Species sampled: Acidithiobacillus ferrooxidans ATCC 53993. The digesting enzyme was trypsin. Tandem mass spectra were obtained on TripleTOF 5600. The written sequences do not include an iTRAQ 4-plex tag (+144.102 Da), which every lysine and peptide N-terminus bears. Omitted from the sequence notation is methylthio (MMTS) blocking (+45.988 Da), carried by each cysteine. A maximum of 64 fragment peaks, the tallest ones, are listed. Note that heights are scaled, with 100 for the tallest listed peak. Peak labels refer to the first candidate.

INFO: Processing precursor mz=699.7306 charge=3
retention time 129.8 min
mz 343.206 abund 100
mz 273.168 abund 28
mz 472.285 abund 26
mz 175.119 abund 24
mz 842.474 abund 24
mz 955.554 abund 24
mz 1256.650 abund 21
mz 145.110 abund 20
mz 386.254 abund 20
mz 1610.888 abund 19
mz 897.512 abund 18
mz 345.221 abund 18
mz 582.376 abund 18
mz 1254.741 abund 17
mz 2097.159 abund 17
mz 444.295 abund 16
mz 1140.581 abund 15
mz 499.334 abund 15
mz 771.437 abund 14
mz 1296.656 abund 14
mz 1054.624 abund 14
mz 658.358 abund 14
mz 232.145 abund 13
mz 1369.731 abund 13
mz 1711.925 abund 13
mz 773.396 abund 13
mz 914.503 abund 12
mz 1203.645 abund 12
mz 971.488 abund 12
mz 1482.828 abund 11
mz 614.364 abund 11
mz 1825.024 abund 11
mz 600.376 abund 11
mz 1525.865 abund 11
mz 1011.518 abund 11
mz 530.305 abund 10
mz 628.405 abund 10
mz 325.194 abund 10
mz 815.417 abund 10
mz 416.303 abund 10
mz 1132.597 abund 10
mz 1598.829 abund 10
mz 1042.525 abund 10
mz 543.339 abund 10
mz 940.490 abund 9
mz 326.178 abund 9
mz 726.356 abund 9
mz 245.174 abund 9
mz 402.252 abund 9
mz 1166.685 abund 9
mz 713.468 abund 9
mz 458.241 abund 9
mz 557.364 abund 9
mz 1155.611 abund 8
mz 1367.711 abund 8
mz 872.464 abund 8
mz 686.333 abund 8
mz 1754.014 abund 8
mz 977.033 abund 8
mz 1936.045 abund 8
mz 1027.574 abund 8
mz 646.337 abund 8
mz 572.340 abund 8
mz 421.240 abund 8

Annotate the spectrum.
145.110 cleaved tag, 175.119 y1, 245.174 a1, 273.168 b1, 326.178 y3-17, 343.206 y3, 386.254 b2, 458.241 y4, 499.334 b3, 582.376 b4-18, 600.376 b4, 713.468 b5, 726.356 y6-17, 940.490 y8-17, 1011.518 y9-17, 1140.581 y10-17, 1256.650 y11, 1296.656 y12-17, 1367.711 y13-17, 1598.829 y15, 1711.925 y16, 1825.024 y17

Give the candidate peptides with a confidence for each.
QLLTLAGVEATIERDPAR - 0.99

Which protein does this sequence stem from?
NAD-dependent dehydratase (DN052_12650, A0A2W1K133), residues 233 to 250.

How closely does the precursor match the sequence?
m/z calculated: 699.7310. Resulting error: -0.6 ppm.

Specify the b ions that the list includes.
b1, b2, b3, b4 and b5.

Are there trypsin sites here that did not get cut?
1, on the C-terminal side of R14.